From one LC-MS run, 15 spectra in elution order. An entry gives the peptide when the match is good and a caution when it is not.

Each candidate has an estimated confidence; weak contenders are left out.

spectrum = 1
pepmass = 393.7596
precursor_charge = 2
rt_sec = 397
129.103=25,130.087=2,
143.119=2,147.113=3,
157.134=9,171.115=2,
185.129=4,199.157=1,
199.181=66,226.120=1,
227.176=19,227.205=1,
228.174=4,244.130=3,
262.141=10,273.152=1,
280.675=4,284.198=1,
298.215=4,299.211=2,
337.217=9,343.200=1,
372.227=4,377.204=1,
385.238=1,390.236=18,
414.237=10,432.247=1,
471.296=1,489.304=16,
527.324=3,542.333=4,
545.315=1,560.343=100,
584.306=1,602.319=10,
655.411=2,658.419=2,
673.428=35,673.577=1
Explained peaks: y1-H2O 129.103; y1-NH3 130.087; int AV-CO 143.119; y1 147.113; int LA-CO 157.134; int AV 171.115; int LA 185.129; a2 199.181; b2 227.176; int VK 228.174; y2-H2O 244.130; y2 262.141; y5^2 280.675; int LAV 284.198; b3 298.215; int AVK 299.211; y6^2 337.217; int VKD 343.200; y3-H2O 372.227; y3 390.236; int AVKD 414.237; y4-H2O 471.296; y4 489.304; y5-H2O 542.333; y5 560.343; y6-H2O 655.411; y6 673.428
First choice: LLAVKDK
Confidence: 98%
Chemical formula: C36H67N9O10

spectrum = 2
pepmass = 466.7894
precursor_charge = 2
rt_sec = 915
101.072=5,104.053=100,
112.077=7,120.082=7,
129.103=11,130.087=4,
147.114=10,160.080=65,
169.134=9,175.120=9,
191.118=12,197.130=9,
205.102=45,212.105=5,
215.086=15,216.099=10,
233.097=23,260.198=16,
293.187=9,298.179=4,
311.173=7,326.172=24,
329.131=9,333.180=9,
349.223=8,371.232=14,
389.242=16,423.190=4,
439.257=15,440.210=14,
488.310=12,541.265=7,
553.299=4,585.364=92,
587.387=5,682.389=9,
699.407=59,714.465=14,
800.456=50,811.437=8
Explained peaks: no ion series assigned
First choice: no reliable match
Seems to contain ions of: MTNPVELK (2+), giving y1 147.114; b2 233.097; y2 260.198; y3 389.242; y4 488.310; y5 585.364; y6 699.407; y7 800.456

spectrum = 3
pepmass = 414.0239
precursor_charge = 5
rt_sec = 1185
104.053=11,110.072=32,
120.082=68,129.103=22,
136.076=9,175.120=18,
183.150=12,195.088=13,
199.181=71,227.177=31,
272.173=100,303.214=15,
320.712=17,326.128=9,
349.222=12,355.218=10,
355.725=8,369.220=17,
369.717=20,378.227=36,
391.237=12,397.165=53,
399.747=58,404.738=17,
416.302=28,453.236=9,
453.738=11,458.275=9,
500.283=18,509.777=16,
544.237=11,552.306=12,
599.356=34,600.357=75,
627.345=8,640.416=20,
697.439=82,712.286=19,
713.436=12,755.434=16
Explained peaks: imm M 104.053; imm Y 136.076; y1 175.120; a2 199.181; b2 227.177; y8^2 453.236; y9^2 509.777
First choice: LIDRDGSKYLSMDAGLRR
Confidence: 60%
Runners-up: anything else (prob. 40%)

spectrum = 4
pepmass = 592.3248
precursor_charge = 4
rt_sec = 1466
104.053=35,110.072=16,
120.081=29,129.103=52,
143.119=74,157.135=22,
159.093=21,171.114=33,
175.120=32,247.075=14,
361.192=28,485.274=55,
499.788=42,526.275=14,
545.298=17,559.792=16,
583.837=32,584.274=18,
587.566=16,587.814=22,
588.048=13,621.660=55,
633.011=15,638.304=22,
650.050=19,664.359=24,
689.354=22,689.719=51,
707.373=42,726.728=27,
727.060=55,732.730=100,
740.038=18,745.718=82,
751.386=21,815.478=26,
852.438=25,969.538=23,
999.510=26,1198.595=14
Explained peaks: a2 143.119; imm W 159.093; b2 171.114; y1 175.120; y7^2 499.788; b11^2 583.837; p-H2O^4 587.814; y15^3 633.011; y17^3 689.719; y18^3 732.730
First choice: AVEGLVDRVQVSDVREPWRR
Confidence: 80%
Runners-up: anything else (prob. 20%)
Likely co-fragmented peptide: ALFTLTSSESK (2+), giving y6 638.304; y7 751.386; y8 852.438; y9 999.510

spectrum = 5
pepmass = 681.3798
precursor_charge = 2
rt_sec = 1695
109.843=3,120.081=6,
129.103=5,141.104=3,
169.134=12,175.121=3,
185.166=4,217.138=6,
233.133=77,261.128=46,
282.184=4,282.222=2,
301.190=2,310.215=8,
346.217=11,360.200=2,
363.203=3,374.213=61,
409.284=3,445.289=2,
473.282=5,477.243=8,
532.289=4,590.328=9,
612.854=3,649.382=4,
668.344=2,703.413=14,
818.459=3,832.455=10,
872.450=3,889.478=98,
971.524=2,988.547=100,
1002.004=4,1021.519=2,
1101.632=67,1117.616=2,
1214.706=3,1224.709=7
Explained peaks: y1 175.121; a2 233.133; b2 261.128; b3-CH4SO 310.215; a3 346.217; y3 363.203; b3 374.213; b4-CH4SO 409.284; a4 445.289; b4 473.282; y4 477.243; y5 590.328; p-CH4SO^2 649.382; y6 703.413; y7 832.455; y8-NH3 872.450; y8 889.478; y9-NH3 971.524; y9 988.547; y10 1101.632; y11 1214.706
First choice: M[Oxidation]IIVGELINSTR
Confidence: 75%
Runners-up: M[Oxidation]LIVGELINTSR (prob. 25%)
More than one peptide fits the precursor and some of the fragments.

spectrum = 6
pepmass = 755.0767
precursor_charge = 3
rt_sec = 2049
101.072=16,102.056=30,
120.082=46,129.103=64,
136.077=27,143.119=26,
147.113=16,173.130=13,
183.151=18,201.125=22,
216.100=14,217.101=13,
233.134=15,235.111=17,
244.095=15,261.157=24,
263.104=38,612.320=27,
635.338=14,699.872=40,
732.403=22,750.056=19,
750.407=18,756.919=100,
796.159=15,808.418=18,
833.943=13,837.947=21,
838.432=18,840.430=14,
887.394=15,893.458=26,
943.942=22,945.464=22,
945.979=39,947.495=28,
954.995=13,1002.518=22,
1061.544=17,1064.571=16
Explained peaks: no ion series assigned
First choice: unidentified

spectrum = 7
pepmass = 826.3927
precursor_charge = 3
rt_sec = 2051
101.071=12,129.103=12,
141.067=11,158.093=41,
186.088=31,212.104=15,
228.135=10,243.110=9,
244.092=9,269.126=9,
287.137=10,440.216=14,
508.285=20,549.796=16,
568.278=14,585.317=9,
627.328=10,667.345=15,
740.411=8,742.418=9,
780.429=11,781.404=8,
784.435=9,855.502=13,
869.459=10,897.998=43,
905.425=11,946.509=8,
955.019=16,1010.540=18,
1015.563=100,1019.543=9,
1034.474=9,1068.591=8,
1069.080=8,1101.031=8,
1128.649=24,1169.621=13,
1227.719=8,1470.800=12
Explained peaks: no ion series assigned
First choice: none found
Seems to contain ions of: NATVDKLLNEAVQNPNLDQVIPTYHKIEK (4+), giving b2 186.088; b3 287.137; y8 1015.563; y9 1128.649; b11 1169.621; y12 1470.800

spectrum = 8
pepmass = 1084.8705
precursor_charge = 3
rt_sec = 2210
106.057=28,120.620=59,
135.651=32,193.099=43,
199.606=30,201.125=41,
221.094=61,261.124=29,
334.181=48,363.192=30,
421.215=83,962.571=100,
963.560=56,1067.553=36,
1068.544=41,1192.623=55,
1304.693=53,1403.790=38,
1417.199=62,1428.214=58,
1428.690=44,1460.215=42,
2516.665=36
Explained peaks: no ion series assigned
First choice: no peptide assigned

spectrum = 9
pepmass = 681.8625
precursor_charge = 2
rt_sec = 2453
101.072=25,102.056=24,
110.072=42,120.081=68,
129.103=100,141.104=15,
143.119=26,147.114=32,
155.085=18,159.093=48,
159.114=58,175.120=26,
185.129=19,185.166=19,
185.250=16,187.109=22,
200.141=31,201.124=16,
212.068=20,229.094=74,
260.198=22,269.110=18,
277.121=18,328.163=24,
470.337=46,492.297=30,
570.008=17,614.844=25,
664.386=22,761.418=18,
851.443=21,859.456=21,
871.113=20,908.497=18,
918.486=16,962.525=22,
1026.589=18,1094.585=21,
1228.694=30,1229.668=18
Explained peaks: no ion series assigned
First choice: none found

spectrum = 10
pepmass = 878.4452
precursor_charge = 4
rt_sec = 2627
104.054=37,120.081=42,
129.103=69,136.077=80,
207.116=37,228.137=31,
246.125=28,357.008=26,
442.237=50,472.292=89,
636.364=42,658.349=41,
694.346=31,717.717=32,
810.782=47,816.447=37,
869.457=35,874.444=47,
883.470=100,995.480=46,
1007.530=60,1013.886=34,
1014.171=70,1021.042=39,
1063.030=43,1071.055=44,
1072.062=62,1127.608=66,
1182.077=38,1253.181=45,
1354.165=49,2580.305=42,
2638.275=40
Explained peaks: no ion series assigned
First choice: unassigned

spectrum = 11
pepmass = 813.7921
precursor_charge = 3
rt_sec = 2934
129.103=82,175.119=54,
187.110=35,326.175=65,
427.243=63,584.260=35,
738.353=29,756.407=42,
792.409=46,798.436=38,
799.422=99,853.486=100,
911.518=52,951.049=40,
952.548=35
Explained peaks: no ion series assigned
First choice: unknown

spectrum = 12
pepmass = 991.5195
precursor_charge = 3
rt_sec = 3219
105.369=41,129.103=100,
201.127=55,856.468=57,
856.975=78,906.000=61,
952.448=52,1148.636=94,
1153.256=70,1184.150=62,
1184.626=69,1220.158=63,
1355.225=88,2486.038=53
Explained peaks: no ion series assigned
First choice: no reliable match

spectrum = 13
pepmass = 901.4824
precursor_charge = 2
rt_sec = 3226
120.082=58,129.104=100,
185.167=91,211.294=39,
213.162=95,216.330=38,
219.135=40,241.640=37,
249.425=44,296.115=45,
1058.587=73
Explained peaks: a2 185.167; b2 213.162; y10 1058.587
First choice: VLWEESPLTASSVVER
Confidence: 30%
Runners-up: anything else (prob. 70%)

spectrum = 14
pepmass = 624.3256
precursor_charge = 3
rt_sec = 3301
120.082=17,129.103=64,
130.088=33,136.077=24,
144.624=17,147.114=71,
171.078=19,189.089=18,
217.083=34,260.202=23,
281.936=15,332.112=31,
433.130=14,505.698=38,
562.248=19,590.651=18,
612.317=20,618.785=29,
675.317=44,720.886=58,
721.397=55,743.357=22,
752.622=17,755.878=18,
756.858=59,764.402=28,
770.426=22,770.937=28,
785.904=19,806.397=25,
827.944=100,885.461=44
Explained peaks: no ion series assigned
First choice: unassigned

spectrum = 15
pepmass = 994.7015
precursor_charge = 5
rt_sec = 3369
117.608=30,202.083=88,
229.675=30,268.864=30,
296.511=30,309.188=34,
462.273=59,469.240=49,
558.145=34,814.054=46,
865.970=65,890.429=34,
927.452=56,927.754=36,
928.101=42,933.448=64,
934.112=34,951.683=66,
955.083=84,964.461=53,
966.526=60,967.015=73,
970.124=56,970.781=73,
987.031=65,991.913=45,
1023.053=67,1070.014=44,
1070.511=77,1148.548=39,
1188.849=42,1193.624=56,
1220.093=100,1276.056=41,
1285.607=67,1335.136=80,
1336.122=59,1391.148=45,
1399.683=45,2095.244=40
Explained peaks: no ion series assigned
First choice: none found

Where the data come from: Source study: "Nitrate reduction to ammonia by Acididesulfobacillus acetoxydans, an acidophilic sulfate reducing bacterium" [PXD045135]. The sample derives from Acididesulfobacillus acetoxydans. Recorded for this sample: strain: DSM 29876; material: cells; medium: anoxic basal medium with glycerol and yeast extract; time: mid-exponential phase; treatment: nitrate as electron acceptor (20 mM nitrate). Protease: trypsin. The spectra come from Orbitrap Exploris 480, and fragmentation was by HCD.